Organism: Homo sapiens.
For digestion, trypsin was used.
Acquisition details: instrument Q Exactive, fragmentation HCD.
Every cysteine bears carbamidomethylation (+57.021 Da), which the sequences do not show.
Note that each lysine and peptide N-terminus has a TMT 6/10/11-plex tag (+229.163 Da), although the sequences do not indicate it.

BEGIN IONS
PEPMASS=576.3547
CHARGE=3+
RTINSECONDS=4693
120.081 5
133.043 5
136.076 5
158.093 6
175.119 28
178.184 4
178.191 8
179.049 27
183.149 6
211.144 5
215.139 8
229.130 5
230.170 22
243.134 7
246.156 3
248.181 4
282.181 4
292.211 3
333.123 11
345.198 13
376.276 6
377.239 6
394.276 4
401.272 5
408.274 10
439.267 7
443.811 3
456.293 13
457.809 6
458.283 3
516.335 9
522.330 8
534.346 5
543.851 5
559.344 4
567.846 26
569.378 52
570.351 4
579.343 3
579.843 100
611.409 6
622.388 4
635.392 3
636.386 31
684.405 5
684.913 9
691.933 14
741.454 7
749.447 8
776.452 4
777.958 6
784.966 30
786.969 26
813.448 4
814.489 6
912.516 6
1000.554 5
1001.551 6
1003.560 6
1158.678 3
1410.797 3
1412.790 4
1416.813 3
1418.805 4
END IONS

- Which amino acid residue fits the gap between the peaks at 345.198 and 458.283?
  The gap equals 113.085 and corresponds to leucine or isoleucine (L/I), which has a residue mass of 113.084.

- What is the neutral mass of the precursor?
  Applying (m/z − 1.00728) × 3 yields 1726.042 Da.

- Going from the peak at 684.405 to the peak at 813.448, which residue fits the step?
  The gap amounts to 129.043; the matching residue is glutamate (E) at residue mass 129.043.

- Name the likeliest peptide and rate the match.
  DLKVEDIPLAR
Estimated confidence: 0.99

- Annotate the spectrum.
  y1-NH3 158.093; y1 175.119; internal IP-CO 183.149; internal IP 211.144; y2-NH3 229.130; tag ion 230.170; y2 246.156; internal PLA 282.181; b1 345.198; b3++ 408.274; y4-NH3 439.267; y4 456.293; b4++ 457.809; b2 458.283; b5++ 522.330; y5 569.378; precursor-H2O+++ 570.351; b6++ 579.843; y9++ 635.392; b7++ 636.386; y6 684.405; b8++ 684.913; y10++ 691.933; b9++ 741.454; y7 813.448; y8 912.516; b6 1158.678

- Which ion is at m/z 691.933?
  mz=691.933; ion=y10++; description=the last 10 residues (LKVEDIPLAR), charge 2+

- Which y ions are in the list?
  y1, y2, y4, y5, y6, y7, y8, y9 and y10.

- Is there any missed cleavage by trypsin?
  Yes, 1: after K3.

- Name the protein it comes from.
  Apolipoprotein B-100 (APOB, P04114), residues 2695 to 2705.